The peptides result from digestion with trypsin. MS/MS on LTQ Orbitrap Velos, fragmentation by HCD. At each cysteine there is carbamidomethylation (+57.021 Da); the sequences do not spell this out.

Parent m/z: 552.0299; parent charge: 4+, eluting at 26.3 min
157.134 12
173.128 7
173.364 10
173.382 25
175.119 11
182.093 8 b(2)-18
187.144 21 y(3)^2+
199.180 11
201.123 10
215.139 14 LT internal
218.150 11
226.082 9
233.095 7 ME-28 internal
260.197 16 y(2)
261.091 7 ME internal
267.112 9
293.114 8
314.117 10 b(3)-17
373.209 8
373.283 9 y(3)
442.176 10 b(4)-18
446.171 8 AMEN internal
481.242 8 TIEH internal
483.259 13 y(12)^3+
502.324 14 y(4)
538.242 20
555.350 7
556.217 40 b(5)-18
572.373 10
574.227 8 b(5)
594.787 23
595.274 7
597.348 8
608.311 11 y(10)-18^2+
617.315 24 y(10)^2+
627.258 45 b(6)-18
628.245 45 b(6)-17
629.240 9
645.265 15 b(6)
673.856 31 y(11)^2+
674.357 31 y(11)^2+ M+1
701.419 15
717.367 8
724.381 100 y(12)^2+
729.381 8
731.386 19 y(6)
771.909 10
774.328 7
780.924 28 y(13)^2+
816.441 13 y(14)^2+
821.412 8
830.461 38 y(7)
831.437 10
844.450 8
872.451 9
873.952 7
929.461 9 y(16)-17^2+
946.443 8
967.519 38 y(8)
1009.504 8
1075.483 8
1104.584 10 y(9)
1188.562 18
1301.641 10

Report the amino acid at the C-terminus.
It is lysine (K).

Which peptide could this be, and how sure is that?
QAMENALTIEHHVNDELLK
Confidence: firm